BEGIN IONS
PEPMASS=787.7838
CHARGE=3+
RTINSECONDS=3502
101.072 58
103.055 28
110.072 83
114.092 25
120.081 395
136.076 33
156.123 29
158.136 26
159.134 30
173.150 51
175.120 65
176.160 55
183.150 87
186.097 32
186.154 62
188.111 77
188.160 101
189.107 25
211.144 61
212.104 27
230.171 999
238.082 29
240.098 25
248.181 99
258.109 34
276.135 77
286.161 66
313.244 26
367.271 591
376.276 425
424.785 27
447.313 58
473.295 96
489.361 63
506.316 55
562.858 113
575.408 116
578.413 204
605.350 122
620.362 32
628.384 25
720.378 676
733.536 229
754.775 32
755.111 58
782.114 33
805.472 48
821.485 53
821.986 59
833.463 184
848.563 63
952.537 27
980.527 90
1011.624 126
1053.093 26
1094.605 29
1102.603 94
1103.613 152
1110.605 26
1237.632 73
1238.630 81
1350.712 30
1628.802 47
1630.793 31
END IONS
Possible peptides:
- [TMT6plex]-FK[Succinyl]DIFQEIYDK[TMT6plex]K[TMT6plex]: 90%
PTMs: a TMT 6/10/11-plex tag on the N-terminus, succinylation on K2, a TMT 6/10/11-plex tag on K11 and a TMT 6/10/11-plex tag on K12
Elemental formula: C103[13C]12H176N19[15N]3O30
Theoretical neutral mass: 2360.3236 Da
Precursor mass error: +2.5 ppm
Bond coverage: 9 of 11
Protein's organism: Mus musculus
Observed mass: 2360.330 Da
Labelled peaks: 376.276 is y1, 733.536 is y2, 367.271 is y2²⁺, 848.563 is y3, 424.785 is y3²⁺, 1011.624 is y4, 506.316 is y4²⁺, 562.858 is y5²⁺, 821.485 is y9²⁺, 605.350 is b2, 720.378 is b3, 833.463 is b4, 980.527 is b5, 1237.632 is b7, 1350.712 is b8, 1628.802 is b10, 805.472 is a4, 952.537 is a5, 782.114 is parent-NH3³⁺, 240.098 is QE-H2O internal, 258.109 is QE internal, 276.135 is FQ internal, 473.295 is DK[TMT6plex] internal, 101.072 is imm. Q, 120.081 is imm. F, 136.076 is imm. Y, 230.171 is whole tag, 821.986 is y9²⁺ iso1, 1238.630 is b7 iso1

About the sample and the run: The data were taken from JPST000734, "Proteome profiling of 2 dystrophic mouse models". The sample originates from Mus musculus. Protease: trypsin. The instrument was Q Exactive, and the fragmentation method was HCD.